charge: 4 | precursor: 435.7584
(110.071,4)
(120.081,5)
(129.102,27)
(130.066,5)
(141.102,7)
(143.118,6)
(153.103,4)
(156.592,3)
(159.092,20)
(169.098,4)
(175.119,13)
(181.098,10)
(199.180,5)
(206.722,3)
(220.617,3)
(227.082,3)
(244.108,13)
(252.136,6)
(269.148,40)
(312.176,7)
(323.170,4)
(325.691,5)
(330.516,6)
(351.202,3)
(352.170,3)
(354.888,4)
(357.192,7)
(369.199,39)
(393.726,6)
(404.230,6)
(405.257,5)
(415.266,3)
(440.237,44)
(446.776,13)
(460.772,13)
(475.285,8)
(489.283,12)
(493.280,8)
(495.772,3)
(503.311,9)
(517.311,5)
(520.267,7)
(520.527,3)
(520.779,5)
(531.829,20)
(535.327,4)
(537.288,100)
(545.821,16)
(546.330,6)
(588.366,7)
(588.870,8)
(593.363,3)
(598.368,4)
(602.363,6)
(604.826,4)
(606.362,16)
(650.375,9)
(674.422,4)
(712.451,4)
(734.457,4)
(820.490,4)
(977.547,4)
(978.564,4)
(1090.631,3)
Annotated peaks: Imm-H at 110.071, internal PA-CO at 141.102, a(2)+ at 143.118, b(2)-H2O+ at 153.103, y(2)++ at 156.592, Imm-W at 159.092, internal PA at 169.098, y(1)+ at 175.119, internal T[Dehydrated]P at 181.098, internal WG at 244.108, internal T[Dehydrated]PA at 252.136, y(5)++ at 269.148, y(2)+ at 312.176, internal T[Dehydrated]PAA at 323.170, y(6)++ at 325.691, b(4)+ at 351.202, y(3)-NH3+ at 352.170, internal WGI at 357.192, y(3)+ at 369.199, b(5)-H2O+ at 404.230, y(4)+ at 440.237, b(9)++ at 460.772, b(10)++ at 489.283, b(6)+ at 493.280, y(5)-NH3+ at 520.267, y(5)+ at 537.288, b(11)++ at 545.821, b(12)-H2O++ at 593.363, b(12)++ at 602.363, b(7)+ at 606.362, y(6)+ at 650.375, b(8)+ at 734.457, y(8)+ at 820.490, b(10)+ at 977.547, b(11)+ at 1090.631
First choice: GLT[Dehydrated]PAALKWGILPAGHR, 70%

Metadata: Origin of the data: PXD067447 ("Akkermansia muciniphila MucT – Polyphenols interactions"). Sample origin: Akkermansia muciniphila ATCC BAA-835. Sample conditions: strain: MucT (ATCC BAA-835); material: cells; medium: basal medium; treatment: vehicle control; time: 12 h. The digestion used trypsin. Fragment spectra were generated by HCD and measured on Orbitrap Exploris 480.